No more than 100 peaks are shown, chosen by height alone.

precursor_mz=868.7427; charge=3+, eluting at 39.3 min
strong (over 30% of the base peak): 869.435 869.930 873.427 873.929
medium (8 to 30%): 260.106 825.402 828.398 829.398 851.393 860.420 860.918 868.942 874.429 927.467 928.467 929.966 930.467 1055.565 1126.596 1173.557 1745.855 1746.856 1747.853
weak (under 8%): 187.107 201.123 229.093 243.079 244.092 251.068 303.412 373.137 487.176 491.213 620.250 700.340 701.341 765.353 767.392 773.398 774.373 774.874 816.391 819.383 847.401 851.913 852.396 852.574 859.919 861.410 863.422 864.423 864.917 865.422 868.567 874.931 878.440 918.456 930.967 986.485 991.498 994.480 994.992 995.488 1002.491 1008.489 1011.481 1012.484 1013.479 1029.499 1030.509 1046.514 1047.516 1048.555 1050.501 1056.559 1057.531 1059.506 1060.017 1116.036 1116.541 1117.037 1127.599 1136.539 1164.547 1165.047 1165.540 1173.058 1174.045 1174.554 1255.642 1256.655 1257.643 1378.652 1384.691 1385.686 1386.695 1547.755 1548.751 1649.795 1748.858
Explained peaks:
700.34  y5
828.40  y6 +Q
927.47  y7 +V
1055.57  y8 +K
1126.60  y9 +A
1255.64  y10 +E
1384.69  y11 +E
1547.76  y12 +Y
774.37  y12²⁺
1745.86  y14 +PT
873.43  y14²⁺
929.97  y15²⁺ +L
994.48  y16²⁺ +E
1116.04  y18²⁺ +NE
1173.06  y19²⁺ +N
260.11  b2 +MQ
816.39  y13-NH3²⁺
864.92  y14-NH3²⁺
1164.55  y19-NH3²⁺
243.08  b2-NH3
229.09  internal NN
244.09  internal NE
373.14  internal NEE
487.18  internal NNEE
491.21  internal PTYE
701.34  y5+i
774.87  y12²⁺+i
829.40  y6+i
865.42  y14-NH3²⁺+i
873.93  y14²⁺+i
874.43  y14²⁺+2i
874.93  y14²⁺+3i
928.47  y7+i
930.47  y15²⁺+i
930.97  y15²⁺+2i
1056.56  y8+i
1116.54  y18²⁺+i
1117.04  y18²⁺+2i
1127.60  y9+i
1165.05  y19-NH3²⁺+i
1165.54  y19-NH3²⁺+2i
1173.56  y19²⁺+i
1256.66  y10+i
1385.69  y11+i
1386.70  y11+2i
1548.75  y12+i
1746.86  y14+i
1747.85  y14+2i
1748.86  y14+3i
Proposed sequence: MQNNEELPTYEEAKVQSQYFR - 99%
Elemental formula: C113H170N30O39S
Bond coverage: 13 of 20
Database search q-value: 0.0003
From protein: Angiomotin (AMOT, Q4VCS5)
Organism: Homo sapiens
Order taken from the database: M1-Q2, N4-E5, P8-T9, S17-R21

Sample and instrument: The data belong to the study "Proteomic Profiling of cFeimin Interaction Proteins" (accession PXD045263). The sample was sourced from Homo sapiens. Sample conditions: strain: HSkMC; material: skeletal muscle cells; genotype: overexpression of Flag-tagged cFeimin; treatment: adenoviral infection; bait Flag-cFeimin; time: 48 h differentiation; extract: anti-Flag (DYKDDDK) agarose pull-down; fraction: gel region 75-150 kDa. Enzymatic digestion was performed using trypsin. Fragment spectra were generated by HCD and measured on Orbitrap Fusion.